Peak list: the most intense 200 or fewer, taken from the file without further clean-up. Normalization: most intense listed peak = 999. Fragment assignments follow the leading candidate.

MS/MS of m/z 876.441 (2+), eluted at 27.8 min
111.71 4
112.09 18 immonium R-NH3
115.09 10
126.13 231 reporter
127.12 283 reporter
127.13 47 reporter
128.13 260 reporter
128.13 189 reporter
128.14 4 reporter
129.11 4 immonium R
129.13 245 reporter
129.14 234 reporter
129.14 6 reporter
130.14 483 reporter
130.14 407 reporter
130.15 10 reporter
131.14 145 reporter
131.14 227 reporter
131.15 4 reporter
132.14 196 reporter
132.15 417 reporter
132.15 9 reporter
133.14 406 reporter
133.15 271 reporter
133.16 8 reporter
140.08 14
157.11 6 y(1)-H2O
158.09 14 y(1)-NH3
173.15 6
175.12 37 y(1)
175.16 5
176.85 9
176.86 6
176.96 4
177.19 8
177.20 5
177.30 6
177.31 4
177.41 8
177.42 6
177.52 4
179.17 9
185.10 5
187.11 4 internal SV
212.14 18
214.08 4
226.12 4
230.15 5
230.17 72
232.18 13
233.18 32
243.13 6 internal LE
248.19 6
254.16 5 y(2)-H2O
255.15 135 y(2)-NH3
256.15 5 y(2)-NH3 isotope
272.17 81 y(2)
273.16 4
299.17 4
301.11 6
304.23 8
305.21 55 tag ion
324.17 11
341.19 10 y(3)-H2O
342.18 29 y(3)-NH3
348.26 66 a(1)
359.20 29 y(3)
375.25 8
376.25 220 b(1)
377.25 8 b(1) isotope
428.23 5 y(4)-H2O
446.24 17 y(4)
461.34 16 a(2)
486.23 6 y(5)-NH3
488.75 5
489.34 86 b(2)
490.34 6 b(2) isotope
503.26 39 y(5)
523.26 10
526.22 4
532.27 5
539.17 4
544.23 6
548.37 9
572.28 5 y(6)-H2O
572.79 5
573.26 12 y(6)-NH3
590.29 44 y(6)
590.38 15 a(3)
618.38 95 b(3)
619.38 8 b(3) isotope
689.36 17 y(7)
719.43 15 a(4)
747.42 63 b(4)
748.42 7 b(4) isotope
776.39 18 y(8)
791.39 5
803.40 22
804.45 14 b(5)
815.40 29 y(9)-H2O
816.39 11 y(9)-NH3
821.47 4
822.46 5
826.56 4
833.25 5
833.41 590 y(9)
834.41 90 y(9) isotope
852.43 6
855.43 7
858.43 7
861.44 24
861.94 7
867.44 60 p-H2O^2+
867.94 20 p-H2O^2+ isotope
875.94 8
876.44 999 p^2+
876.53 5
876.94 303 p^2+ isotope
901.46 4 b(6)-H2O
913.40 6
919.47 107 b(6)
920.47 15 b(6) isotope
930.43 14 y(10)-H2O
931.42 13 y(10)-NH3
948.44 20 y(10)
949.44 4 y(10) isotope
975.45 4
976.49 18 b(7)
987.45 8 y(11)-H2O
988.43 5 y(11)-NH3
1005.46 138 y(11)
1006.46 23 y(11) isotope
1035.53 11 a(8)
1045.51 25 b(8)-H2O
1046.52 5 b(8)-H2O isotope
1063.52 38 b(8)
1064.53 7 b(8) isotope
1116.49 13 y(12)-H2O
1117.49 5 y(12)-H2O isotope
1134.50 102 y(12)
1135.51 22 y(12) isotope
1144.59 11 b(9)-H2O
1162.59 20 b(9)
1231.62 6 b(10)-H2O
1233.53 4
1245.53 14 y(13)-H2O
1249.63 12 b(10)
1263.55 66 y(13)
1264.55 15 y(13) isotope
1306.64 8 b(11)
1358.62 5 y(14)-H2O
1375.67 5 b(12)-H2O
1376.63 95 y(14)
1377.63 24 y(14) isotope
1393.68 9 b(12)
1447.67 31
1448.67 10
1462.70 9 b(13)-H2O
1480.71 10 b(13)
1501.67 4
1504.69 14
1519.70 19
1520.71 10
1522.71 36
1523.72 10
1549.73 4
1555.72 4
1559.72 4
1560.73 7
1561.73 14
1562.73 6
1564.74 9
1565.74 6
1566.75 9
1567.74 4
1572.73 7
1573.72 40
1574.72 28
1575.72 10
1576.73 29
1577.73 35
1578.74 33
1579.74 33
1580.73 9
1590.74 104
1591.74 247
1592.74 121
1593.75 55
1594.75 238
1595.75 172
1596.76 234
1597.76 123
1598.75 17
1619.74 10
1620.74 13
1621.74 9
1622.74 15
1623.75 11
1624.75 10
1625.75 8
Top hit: [TMTpro]-ALEEGDGSVSGSSPR, probability 0.99
Modifications: a TMTpro tag on the N-terminus; Molecular formula: C65[13C]7H119N19[15N]2O29; Explained intensity: 78%; Source protein: Formin-binding protein 4 (FNBP4, Q8N3X1); Protein positions: 420-434; Residues whose order the peaks leave open: none

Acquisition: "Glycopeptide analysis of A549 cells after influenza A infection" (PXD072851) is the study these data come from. Cells lysed in strong lysis buffer, trypsin digestion, TMT labelling, glycopeptide enrichment with phenylboronic acid beads (glyco proteome), off-line pre-fractionation, nano-LC-MS/MS on Orbitrap (Q Exactive Plus / Exploris 480). Conditions of this sample: organism: Homo sapiens; influenza A virus; strain: A549; material: cells; fraction: F13. The proteins had been digested by trypsin. Fragmentation technique: HCD.